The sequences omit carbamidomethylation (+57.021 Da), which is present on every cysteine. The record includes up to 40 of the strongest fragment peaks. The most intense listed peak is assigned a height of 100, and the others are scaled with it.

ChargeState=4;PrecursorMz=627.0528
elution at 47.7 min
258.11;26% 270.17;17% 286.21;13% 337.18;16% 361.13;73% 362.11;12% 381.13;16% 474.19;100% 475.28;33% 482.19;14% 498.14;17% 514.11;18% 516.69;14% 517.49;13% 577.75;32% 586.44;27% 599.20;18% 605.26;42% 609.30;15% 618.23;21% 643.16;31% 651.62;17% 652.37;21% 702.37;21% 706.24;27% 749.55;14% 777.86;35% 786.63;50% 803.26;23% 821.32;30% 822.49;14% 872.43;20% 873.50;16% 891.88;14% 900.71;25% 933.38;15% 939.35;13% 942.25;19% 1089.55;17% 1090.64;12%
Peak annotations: y3+ +GER at 361.13, y4+ +I at 474.19, y5+ +M at 605.26, y6+ +T at 706.24, y17+++ at 643.16, b3+ +QAH at 337.18, b10++ at 586.44, b11++ +M at 651.62, b14++ +PDG at 786.63, b16++ +LD at 900.71, b7-H2O+ or y7-H2O+ at 803.26, y7+ or b7+ at 821.32, b16-NH3++ or b16-H2O++ at 891.88, y3+ M+1 at 362.11, y4+ M+1 at 475.28
Matches:
#1 QAHLEELVHNMPDGLDTMIGER | 0.99
Formula: C105H169N31O36S2; Monoisotopic mass: 2504.1788 Da; Precursor mass error: +1.3 ppm; Explained intensity: 54%; Backbone bonds with an ion: 9 of 21; Order not shown by the fragments: Q1-H3, L4-E5, E6-N10, P12-G14, L15-D16, G20-R22

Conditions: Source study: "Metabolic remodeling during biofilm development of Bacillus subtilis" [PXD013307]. The sample under study is from Bacillus subtilis subsp. subtilis NCIB 3610 = ATCC 6051 = DSM 10. Conditions of this sample: strain: NCIB 3610; material: pellicle biofilm cells; time: 28 h. The enzyme used for digestion was trypsin. Acquired with HCD fragmentation. Fragment m/z values are accurate only to about 0.5.